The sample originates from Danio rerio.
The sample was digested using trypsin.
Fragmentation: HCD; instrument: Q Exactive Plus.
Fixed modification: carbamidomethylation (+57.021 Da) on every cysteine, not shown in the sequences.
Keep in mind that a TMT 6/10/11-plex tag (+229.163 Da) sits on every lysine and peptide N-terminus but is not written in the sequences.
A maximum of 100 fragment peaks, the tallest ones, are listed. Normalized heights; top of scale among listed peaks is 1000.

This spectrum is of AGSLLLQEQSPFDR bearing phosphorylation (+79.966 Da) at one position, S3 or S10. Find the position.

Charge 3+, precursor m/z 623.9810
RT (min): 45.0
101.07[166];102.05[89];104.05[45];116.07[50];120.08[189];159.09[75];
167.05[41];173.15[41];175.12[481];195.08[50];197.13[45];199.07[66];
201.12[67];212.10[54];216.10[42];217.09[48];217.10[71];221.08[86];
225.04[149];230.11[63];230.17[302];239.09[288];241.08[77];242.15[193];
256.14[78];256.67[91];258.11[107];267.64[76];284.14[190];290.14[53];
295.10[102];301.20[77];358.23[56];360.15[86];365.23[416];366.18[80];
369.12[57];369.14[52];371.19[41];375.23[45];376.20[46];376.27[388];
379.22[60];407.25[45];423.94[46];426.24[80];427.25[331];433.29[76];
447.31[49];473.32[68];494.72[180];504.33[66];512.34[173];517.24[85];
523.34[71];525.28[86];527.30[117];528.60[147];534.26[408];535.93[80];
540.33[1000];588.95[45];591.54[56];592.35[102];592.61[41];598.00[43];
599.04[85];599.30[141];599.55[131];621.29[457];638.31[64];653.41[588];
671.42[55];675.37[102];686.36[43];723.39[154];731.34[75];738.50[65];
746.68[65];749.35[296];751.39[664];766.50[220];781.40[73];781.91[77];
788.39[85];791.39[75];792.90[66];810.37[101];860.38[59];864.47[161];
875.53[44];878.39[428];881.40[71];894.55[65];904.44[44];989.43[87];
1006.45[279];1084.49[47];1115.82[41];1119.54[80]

There is a fit between y5 at 621.29, b5 at 751.39 and y7 at 878.39 and S3, and none between y5 at 621.29, b5 at 751.39 and y7 at 878.39 and S10. S3 is the site: AGS[+79.9663]LLLQEQSPFDR.

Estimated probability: 99%
Marked peaks: b4-H3PO4 at 540.33, b5 at 751.39, b5-H3PO4 at 653.41, y1 at 175.12, y5 at 621.29, y7 at 878.39, y4 at 534.26, b3-H3PO4 at 427.25, tag ion at 230.17, y6 at 749.35, y8 at 1006.45, b6-H3PO4 at 766.50, internal LQ at 242.15, immonium F at 120.08, y8-H2O++ at 494.72, immonium Q at 101.07, b6 at 864.47, a5 at 723.39, internal QE at 258.11, immonium E at 102.05, y8-NH3 at 989.43, internal PFD at 360.15, y4-NH3 at 517.24, y6-H2O++ at 366.18, y9 at 1119.54, b1 at 301.20, y4++ at 267.64, y6-H2O at 731.34, b7-H3PO4 at 894.55, b4 at 638.31, internal QE-CO at 230.11, y7-H2O at 860.38, b2 at 358.23, y2 at 290.14, internal QS at 216.10, internal LQE at 371.19